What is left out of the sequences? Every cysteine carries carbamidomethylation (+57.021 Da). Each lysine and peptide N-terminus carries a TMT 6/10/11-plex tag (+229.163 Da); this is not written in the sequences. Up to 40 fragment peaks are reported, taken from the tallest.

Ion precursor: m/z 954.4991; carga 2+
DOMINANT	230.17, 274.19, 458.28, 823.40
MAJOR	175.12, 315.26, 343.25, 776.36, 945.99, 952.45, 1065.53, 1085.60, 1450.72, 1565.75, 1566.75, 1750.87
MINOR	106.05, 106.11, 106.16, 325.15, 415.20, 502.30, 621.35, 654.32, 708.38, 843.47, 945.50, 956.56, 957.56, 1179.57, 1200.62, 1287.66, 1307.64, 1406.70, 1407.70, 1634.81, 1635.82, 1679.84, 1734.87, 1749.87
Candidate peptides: {"LDYSDEINQVVEVR": "99%"}
Modified residues: only the fixed ones | Elemental formula: C80[13C]4H135N20[15N]O29 | Error: -0.1 ppm | Intensity explained: 80% | Backbone bonds with an ion: 12 of 13 | Source protein: Pregnancy zone protein (Pzp, Q61838) | Residues: 727-740 | Species: Mus musculus | Termini: one end was not made by the enzyme | Order not shown by the fragments: V11-E12
Marked peaks:
ion	m/z
y1	175.12
y2	274.19
y4	502.30
y7	843.47
y9	1085.60
y10	1200.62
y11	1287.66
y12	1450.72
y13	1565.75
b1	343.25
b2	458.28
b3	621.35
b4	708.38
b5	823.40
b6	952.45
b7	1065.53
b8	1179.57
b9	1307.64
b10	1406.70
b12	1634.81
a1	315.26
prec-H2O²⁺	945.50
prec-NH3²⁺	945.99
intact tag	230.17
b10 iso1	1407.70
y13 iso1	1566.75
b12 iso1	1635.82

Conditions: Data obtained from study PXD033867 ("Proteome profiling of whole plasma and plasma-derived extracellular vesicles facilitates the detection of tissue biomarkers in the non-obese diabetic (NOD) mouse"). The material is from Mus musculus. Experimental condition: strain: NOD; fraction: HiRIEF fraction 02. Cleavage enzyme: trypsin. Instrument and fragmentation method: Q Exactive HF, HCD.